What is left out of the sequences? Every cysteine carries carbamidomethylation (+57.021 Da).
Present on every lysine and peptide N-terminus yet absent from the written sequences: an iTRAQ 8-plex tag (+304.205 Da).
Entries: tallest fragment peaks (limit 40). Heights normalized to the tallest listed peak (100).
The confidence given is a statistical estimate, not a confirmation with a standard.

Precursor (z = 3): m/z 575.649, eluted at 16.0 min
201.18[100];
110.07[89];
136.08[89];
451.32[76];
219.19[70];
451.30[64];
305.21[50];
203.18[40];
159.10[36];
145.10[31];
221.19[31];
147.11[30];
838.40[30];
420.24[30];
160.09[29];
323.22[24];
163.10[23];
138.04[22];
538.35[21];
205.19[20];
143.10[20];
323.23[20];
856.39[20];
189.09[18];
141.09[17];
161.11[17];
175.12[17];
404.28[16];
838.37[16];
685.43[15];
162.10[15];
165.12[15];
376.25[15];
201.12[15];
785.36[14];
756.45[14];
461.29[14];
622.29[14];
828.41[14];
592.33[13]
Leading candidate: DYEGSIAAYK 0.99
Explained intensity: 26%; Backbone bonds with an ion: 5 of 9; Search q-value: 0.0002; Observed mass: 1723.925 Da; Residues whose order the peaks leave open: Y2-S5, A8-Y9
Fragment ions:
201.18[100] (?);
110.07[89] (?);
136.08[89] (imm(Y));
451.32[76] (y1);
219.19[70] (?);
451.30[64] (?);
305.21[50] (tag ion);
203.18[40] (?);
159.10[36] (?);
145.10[31] (?);
221.19[31] (?);
147.11[30] (?);
838.40[30] (b5-H2O);
420.24[30] (b1);
160.09[29] (?);
323.22[24] (?);
163.10[23] (?);
138.04[22] (?);
538.35[21] (?);
205.19[20] (?);
143.10[20] (?);
323.23[20] (?);
856.39[20] (b5);
189.09[18] (?);
141.09[17] (?);
161.11[17] (?);
175.12[17] (?);
404.28[16] (?);
838.37[16] (?);
685.43[15] (y3);
162.10[15] (?);
165.12[15] (?);
376.25[15] (?);
201.12[15] (?);
785.36[14] (?);
756.45[14] (y4);
461.29[14] (?);
622.29[14] (?);
828.41[14] (?);
592.33[13] (?)

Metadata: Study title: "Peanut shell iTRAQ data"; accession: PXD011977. The analysed material came from Arachis hypogaea. Experimental condition: run type: fraction series; material: shell; extract: high-pH reversed-phase peptide fraction; itraq channels: mixed treatment conditions. Proteolysis was carried out with trypsin. The instrument was TripleTOF 5600.